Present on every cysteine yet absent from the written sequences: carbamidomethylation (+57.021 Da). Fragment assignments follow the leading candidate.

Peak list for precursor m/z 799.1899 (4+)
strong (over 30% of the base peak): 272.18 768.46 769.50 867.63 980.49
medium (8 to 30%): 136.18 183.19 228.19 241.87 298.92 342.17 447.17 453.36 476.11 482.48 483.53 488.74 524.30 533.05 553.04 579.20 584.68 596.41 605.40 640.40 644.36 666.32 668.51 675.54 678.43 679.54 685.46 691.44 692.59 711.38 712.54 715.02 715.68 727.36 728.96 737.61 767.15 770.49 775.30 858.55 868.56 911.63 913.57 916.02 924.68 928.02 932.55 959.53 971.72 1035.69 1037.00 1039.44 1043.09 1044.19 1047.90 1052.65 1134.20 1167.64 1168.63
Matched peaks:
mz,ion
272.18,y2
482.48,y4
241.87,y4(2+)
596.41,y5
711.38,y6
768.46,y7
867.63,y8
980.49,y9
644.36,y18(3+)
727.36,b8
911.63,b10
1039.44,b11
1167.64,b12
584.68,b12(2+)
1037.00,b20(2+)
775.30,y15(2+) or b15(2+)
483.53,y4 isotope
769.50,y7 isotope
868.56,y8 isotope
1168.63,b12 isotope
Interpretation: AASGTKPNALQQPLK(+43.01)PSPELAAIVGDNPLPR 0.85; other 0.15
Modifications: carbamylation on K15; Formula: C140H233N41O44; Calculated monoisotopic mass: 3192.7255 Da; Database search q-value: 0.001; Protein match: DM2 domain-containing protein (BK022_22630, A0A1S1P1F2); Position in protein: 25-55; Species: Methylorubrum extorquens; Observed mass: 3192.730 Da; Order not fixed by the main ion series: A1-N8, A9-L10, L14-L20, P28-L29, P30-R31

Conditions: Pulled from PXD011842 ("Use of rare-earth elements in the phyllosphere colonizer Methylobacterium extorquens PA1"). The analysed material came from Methylorubrum extorquens PA1. Recorded for this sample: strain: PA1; material: bacterial cells. Proteins were cut into peptides with trypsin. For these measurements the instrument was Orbitrap Fusion and fragmentation was done by HCD. Fragment m/z values are accurate only to about 0.5.